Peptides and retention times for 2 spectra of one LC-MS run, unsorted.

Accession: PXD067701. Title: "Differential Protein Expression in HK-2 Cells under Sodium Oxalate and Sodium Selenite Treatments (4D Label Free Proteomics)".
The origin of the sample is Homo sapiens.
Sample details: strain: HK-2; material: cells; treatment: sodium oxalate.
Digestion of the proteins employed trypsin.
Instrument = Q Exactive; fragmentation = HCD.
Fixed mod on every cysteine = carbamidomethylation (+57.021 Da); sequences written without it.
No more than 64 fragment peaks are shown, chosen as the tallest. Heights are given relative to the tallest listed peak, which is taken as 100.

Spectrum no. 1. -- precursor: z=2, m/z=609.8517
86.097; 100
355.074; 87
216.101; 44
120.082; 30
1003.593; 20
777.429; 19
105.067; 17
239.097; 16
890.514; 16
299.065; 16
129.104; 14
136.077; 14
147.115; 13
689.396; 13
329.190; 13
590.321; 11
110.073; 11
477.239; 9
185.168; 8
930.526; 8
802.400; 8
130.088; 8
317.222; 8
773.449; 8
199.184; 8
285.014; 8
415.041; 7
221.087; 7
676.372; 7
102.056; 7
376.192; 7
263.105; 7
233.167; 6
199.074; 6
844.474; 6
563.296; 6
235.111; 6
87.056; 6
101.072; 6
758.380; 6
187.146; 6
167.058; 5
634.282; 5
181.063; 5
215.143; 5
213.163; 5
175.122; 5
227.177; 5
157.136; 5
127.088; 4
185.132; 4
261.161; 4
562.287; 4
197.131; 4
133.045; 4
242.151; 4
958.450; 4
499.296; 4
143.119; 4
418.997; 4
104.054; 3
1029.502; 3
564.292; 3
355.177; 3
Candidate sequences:
1. SQLLTLMDGLK (prob. 0.99)
Peak assignments: 147.115: y1; 317.222: y3; 563.296: y5; 676.372: y6; 777.429: y7; 890.514: y8; 1003.593: y9; 216.101: b2; 329.190: b3; 129.104: y1-18; 130.088: y1-17; 199.074: b2-17; 86.097: Imm-L/I; 101.072: Imm-Q; 104.054: Imm-M
Recorded at 91.2 min

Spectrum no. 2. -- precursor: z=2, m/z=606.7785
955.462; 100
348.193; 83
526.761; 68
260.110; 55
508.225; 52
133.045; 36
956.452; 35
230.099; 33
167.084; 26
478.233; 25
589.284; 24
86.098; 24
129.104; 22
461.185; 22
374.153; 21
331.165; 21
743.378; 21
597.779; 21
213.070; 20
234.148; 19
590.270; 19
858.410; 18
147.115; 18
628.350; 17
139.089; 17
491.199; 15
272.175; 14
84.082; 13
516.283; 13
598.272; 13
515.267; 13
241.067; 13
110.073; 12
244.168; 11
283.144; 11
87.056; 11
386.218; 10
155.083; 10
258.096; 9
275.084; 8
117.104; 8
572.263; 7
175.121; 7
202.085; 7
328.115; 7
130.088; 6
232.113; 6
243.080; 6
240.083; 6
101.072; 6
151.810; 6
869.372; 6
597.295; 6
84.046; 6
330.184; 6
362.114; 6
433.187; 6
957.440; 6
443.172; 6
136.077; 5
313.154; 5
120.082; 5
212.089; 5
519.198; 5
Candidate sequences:
1. CPPDDIENPR (prob. 0.99)
Peak assignments: 175.121: y1; 272.175: y2; 386.218: y3; 515.267: y4; 628.350: y5; 743.378: y6; 858.410: y7; 955.462: y8; 478.233: y8(2+); 526.761: y9(2+); 258.096: b2; 240.083: b2-18; 133.045: a1; 230.099: a2; 597.779: p-18(2+); 598.272: p-17(2+); 84.046: Imm-E-18; 86.098: Imm-L/I; 87.056: Imm-N
Recorded at 18.0 min